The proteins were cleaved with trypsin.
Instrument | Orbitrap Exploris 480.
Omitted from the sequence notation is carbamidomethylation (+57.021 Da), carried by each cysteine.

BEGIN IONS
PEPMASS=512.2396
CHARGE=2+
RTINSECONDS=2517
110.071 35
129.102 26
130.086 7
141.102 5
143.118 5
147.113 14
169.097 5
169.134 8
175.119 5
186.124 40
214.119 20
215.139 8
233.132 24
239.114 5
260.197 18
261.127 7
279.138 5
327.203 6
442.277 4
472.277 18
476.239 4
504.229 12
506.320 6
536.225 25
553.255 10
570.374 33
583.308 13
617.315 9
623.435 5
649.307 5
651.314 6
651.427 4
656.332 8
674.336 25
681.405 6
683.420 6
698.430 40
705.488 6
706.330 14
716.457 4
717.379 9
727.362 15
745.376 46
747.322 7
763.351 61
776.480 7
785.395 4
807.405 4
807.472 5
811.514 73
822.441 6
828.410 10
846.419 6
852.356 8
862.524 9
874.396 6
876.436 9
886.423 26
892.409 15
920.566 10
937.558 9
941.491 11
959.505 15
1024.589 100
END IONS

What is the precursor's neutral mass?
Result 1022.465 Da; calc: (m/z − 1.00728) × 2.

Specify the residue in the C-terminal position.
That is arginine (R).

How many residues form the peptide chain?
It contains 10 residues.

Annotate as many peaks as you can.
- y1, 175.119
- y5, 536.225
- y6, 649.307
- y7, 706.330
- y8, 763.351
- y9, 876.436
- b2, 261.127
- a2, 233.132

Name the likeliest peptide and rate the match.
M[+15.9949]LGGIGSCGR
Match probability: 99%
Lower-ranked matches: none close

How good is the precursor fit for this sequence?
Calculation gives m/z 512.2391, hence an error of +0.9 ppm.

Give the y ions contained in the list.
y1, y5, y6, y7, y8 and y9.

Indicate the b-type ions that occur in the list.
b2.